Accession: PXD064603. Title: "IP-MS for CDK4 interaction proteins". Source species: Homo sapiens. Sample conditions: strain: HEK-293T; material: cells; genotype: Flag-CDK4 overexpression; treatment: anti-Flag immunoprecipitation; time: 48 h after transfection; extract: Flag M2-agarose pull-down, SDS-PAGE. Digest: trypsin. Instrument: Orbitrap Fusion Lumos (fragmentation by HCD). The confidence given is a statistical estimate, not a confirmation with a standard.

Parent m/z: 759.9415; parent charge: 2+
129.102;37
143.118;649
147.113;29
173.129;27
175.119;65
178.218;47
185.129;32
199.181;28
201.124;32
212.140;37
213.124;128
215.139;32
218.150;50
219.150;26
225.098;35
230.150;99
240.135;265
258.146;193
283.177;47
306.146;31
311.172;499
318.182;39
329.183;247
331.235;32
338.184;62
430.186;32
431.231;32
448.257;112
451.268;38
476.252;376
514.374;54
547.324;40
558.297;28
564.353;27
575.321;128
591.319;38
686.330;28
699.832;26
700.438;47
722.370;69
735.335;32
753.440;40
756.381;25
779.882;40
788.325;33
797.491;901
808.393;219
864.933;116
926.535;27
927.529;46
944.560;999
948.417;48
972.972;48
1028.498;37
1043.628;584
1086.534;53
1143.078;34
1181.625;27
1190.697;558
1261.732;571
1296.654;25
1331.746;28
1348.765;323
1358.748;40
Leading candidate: (cam)-LSAFVFPGELLLR (confidence 85%)
Formula: C73H115N17O18
Monoisotopic mass: 1517.8606 Da
Mass error: +5.2 ppm
Cleavages seen: 9 of 12
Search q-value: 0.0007
From protein: Neutral amino acid transporter B(0) (SLC1A5, Q15758)
Protein positions: 86-98
Neutral mass: 1517.868 Da
Residues the ladder does not order: G8-E9
Matched peaks:
mz,ion
175.12,y1
514.37,y4
700.44,y6
797.49,y7
944.56,y8
1043.63,y9
1190.70,y10
1261.73,y11
1348.77,y12
258.15,b2
329.18,b3
476.25,b4
575.32,b5
927.53,y8-NH3
1331.75,y12-NH3
240.14,b2-H2O
311.17,b3-H2O
143.12,a1
230.15,a2
448.26,a4
547.32,a5
306.15,internal SAF
318.18,internal AFV